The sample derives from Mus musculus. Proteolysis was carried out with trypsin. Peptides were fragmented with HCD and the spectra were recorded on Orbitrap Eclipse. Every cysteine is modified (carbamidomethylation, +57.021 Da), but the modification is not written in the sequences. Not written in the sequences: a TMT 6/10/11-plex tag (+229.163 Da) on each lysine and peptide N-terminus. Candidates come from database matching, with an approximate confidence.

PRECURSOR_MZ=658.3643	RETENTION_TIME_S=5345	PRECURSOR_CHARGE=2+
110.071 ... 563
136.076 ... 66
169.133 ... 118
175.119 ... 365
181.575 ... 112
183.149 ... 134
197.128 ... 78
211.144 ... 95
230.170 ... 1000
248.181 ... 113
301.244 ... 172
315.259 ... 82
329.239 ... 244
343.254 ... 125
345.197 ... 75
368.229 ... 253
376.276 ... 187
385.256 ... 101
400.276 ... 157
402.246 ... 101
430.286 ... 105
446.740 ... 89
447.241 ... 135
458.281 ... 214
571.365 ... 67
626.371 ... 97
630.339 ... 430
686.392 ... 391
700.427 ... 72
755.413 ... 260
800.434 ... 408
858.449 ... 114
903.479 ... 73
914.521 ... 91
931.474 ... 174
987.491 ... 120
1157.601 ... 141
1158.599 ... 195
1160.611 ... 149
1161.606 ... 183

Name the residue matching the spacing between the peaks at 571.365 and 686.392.
Delta = 115.027; match: aspartate (D) (residue mass 115.027).

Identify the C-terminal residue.
It is arginine (R).

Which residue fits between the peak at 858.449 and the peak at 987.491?
Difference 129.042, in line with glutamate (E) (residue mass 129.043).

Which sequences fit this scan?
VELDNMPLR, probability 0.99

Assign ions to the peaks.
175.119 [y1+] | 183.149 [int. PL-CO] | 211.144 [int. PL] | 230.170 [cleaved tag] | 301.244 [a1+] | 329.239 [b1+] | 368.229 [y3-NH3+] | 385.256 [y3+] | 430.286 [a2+] | 458.281 [b2+] | 571.365 [b3+] | 630.339 [y5+] | 686.392 [b4+] | 800.434 [b5+] | 858.449 [y7+] | 903.479 [a6+] | 931.474 [b6+] | 987.491 [y8+]

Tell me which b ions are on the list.
b1, b2, b3, b4, b5 and b6.